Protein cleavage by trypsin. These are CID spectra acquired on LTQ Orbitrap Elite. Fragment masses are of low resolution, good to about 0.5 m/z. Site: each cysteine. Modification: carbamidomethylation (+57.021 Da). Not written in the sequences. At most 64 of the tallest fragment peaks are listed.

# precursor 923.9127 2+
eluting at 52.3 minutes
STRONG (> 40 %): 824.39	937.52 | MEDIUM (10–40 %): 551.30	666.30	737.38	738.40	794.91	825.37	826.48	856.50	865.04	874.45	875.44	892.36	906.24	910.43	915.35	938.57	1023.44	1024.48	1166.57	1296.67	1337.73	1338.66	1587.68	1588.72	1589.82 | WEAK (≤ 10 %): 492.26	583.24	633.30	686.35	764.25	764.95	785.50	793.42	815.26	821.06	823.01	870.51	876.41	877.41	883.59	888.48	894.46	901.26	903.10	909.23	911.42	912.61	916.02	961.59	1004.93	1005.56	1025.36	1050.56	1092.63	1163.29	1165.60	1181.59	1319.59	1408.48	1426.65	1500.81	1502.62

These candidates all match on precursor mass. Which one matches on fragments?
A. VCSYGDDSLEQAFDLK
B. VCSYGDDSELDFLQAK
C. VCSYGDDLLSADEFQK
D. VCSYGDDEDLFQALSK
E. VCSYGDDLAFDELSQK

The answer is C. b and y ions that find a matching peak: 7 for A, 7 for B, 16 for C, 7 for D and 9 for E.

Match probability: 0.99
Peaks accounted for:
492.26,b4-H2O+
551.30,y4+
583.24,y10++
666.30,y5+
737.38,y6+
738.40,y6+ iso1
785.50,y14-H2O++
824.39,y7+
825.37,y7+ iso1
874.45,y15++
892.36,b8-H2O+
910.43,b8+
911.42,b8+ iso1
937.52,y8+
938.57,y8+ iso1
1005.56,b9-H2O+
1023.44,b9+
1024.48,b9+ iso1
1050.56,y9+
1092.63,b10-H2O+
1165.60,y10+
1181.59,b11+
1296.67,b12+
1319.59,y12-H2O+
1337.73,y12+
1500.81,y13+
1587.68,y14+